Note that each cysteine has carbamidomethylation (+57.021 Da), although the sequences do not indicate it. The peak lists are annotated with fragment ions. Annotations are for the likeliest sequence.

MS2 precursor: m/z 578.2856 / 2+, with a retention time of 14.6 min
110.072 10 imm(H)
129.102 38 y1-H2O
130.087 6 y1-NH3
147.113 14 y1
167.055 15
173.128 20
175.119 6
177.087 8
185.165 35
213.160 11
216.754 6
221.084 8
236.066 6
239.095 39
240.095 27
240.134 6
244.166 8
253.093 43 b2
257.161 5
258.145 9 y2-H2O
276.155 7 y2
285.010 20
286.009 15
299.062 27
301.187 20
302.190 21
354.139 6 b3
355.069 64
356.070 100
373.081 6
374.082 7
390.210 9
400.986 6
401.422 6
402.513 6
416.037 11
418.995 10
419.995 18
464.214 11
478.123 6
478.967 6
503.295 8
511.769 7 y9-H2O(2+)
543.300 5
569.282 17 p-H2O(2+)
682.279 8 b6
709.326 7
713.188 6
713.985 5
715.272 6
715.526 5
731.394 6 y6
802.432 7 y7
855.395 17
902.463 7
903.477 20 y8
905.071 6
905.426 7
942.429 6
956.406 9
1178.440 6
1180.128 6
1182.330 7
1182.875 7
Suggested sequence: DHTAEQVVEK - almost certain
Modified residues: none; Theoretical neutral mass: 1154.5568 Da; Mass error: -0.1 ppm; Protein: Probable sco1-involved in stabilization of cox1p and cox2p (A0A0F7SLH0); Organism: Phaffia rhodozyma; Neutral mass: 1154.557 Da; Stretches of unproven order: D1-H2, E5-Q6

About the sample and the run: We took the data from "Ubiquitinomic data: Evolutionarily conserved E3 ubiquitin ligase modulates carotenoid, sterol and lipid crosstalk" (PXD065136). In terms of species, the sample is from Phaffia rhodozyma. Sample details: strain: CBS 6938; genotype: wild type; material: cells; time: 12 h culture; extract: K-ε-GG ubiquitin remnant peptide enrichment. Enzyme: trypsin. Run on Q Exactive HF-X, fragmented with HCD.